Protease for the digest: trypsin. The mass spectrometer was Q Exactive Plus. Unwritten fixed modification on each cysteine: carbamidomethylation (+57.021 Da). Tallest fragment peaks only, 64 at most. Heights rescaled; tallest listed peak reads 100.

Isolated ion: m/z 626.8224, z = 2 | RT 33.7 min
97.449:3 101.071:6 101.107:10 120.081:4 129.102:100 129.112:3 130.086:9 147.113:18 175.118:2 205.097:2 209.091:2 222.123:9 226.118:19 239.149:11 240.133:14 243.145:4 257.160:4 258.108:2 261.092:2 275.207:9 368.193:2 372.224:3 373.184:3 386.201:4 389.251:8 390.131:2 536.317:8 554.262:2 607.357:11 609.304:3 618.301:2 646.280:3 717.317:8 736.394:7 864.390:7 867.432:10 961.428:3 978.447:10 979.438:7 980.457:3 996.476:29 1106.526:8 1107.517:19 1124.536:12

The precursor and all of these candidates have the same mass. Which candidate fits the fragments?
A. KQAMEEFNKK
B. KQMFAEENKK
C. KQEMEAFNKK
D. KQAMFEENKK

The peptide is KQEMEAFNKK (C).

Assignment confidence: almost certain, 99%
Annotated peaks:
| m/z | ion |
|---|---|
| 147.113 | y1 |
| 275.207 | y2 |
| 389.251 | y3 |
| 536.317 | y4 |
| 607.357 | y5 |
| 736.394 | y6 |
| 867.432 | y7 |
| 996.476 | y8 |
| 1124.536 | y9 |
| 257.160 | b2 |
| 386.201 | b3 |
| 646.280 | b5 |
| 717.317 | b6 |
| 864.390 | b7 |
| 978.447 | b8 |
| 1106.526 | b9 |
| 129.102 | y1-18 |
| 130.086 | y1-17 |
| 372.224 | y3-17 |
| 979.438 | y8-17 |
| 1107.517 | y9-17 |
| 554.262 | y9-17(2+) |
| 239.149 | b2-18 |
| 240.133 | b2-17 |
| 368.193 | b3-18 |
| 101.107 | a1 |
| 618.301 | precursor-17(2+) |
| 243.145 | internal NK |
| 258.108 | internal QE |
| 261.092 | internal EM |
| 390.131 | internal EME |
| 101.071 | imm Q |
| 120.081 | imm F |